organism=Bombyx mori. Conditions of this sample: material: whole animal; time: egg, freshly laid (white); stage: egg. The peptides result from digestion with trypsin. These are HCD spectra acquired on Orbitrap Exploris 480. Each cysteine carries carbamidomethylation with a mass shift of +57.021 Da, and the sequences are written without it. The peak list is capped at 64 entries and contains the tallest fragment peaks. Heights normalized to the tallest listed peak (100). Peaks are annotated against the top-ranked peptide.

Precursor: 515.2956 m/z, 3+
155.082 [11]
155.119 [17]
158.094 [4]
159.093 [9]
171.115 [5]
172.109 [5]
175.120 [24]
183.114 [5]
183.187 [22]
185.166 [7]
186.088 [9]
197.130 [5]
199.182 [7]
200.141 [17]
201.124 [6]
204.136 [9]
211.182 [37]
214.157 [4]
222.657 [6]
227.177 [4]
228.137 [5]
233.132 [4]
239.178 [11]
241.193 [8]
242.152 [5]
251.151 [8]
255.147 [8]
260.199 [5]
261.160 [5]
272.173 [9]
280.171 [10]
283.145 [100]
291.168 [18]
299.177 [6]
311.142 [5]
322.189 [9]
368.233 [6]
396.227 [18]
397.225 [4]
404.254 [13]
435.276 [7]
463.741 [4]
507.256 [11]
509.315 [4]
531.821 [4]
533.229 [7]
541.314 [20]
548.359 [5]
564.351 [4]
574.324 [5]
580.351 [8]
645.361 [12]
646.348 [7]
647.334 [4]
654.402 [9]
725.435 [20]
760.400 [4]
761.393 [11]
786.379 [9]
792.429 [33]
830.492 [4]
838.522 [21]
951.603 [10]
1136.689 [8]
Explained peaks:
204.136	y2
283.145	a2
291.168	y3
311.142	b2
322.189	int AIH
396.227	int PGQL
404.254	y4
435.276	int LAIH
509.315	int PGQLL
531.821	y10-NH3++
541.314	y5
580.351	int PGQLLA
654.402	y6
725.435	y7
838.522	y8
951.603	y9
1136.689	y11
Putative IDs:
- FYPGQLLAIHISGK - 99%
Precursor mass error: +5.9 ppm
Observed mass: 1542.865 Da
Order taken from the database: F1-Y2, G4-Q5, G13-K14